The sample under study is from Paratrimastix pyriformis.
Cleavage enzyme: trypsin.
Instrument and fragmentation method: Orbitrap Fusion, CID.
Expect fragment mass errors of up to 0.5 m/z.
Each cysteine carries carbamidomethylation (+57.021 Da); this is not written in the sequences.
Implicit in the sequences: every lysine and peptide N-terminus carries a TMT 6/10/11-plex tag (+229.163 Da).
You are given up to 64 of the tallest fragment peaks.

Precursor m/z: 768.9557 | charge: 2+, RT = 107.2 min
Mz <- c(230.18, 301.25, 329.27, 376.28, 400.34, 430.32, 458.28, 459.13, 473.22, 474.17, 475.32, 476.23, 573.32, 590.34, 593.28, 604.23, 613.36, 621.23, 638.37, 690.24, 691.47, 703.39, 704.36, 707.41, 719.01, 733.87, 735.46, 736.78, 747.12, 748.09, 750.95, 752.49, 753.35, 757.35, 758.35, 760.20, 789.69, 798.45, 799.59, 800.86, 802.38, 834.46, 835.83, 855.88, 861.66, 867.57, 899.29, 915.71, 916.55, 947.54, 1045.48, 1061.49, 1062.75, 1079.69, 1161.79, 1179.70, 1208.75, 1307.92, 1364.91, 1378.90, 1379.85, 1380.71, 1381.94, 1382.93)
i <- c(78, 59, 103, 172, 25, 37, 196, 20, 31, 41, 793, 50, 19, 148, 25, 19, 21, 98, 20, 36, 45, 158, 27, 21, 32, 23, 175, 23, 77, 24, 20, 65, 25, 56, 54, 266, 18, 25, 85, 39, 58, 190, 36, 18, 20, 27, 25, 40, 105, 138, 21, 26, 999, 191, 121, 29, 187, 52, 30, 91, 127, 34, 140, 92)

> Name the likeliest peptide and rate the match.
VEYNVLDVK
Match probability: 99%

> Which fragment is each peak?
1062.75 = b7, 475.32 = y2, 760.20 = precursor-H2O++, 458.28 = b2, 1079.69 = y7, 834.46 = b5, 1208.75 = y8, 735.46 = b4, 376.28 = y1, 703.39 = y4, 590.34 = y3, 947.54 = b6, 1161.79 = b8, 916.55 = y6, 329.27 = b1, 621.23 = b3, 301.25 = a1, 802.38 = y5, 476.23 = y2 isotope, 430.32 = a2, 704.36 = y4 isotope, 593.28 = a3, 1045.48 = b7-NH3, 707.41 = a4, 459.13 = b2 isotope, 573.32 = y3-NH3

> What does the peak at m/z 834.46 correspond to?
The identity of the m/z 834.46 peak is b5: the first 5 residues (VEYNV), charge 1+.